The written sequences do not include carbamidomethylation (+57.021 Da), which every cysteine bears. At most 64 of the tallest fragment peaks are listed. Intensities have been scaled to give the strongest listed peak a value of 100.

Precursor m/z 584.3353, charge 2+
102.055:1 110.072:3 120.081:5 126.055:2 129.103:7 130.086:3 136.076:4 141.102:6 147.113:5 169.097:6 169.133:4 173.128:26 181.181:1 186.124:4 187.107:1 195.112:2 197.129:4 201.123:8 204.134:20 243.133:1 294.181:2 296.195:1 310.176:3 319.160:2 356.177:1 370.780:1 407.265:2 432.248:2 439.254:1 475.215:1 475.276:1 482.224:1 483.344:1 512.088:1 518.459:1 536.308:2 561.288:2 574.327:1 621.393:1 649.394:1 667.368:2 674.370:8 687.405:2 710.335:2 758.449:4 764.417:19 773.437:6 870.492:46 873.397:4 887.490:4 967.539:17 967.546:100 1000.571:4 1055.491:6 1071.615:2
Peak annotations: y1 +K = 147.11, y2 +G = 204.13, y3 +D = 319.16, y4 +L = 432.25, y5 +E = 561.29, y6 +L = 674.37, y7 +V = 773.44, y8 +P = 870.49, y9 +P = 967.55, b2 +SL = 201.12, y1-H2O = 129.10, y1-NH3 = 130.09, y2-H2O = 186.12, y2-NH3 = 187.11, y9-H2O²⁺ = 475.28, a2 = 173.13, internal-PV-CO = 169.13, internal-PP = 195.11, internal-PV = 197.13, internal-LE = 243.13, internal-PPV = 294.18, internal-LPPV = 407.27, internal-PVLE = 439.25, internal-PPVLE = 536.31, internal-PPVLEL = 649.39, internal-PVLELD = 667.37, imm(E) = 102.06
Sequence: SLPPVLELDGK (confidence 99%)
Modified residues: none | Elemental formula: C53H90N12O17 | Calculated mass: 1166.6547 Da | Precursor error: +1.2 ppm | Measured neutral mass: 1166.656 Da | Residues the ladder does not order: S1-L2

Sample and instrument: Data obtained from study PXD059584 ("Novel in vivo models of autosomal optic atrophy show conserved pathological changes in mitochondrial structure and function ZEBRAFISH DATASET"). Taxonomy: Danio rerio. The sample: material: larval heads. The protease here was trypsin. What were the spectra measured on? Q Exactive. Fragment peaks have been charge-reduced to 1+ wherever their charge could be determined.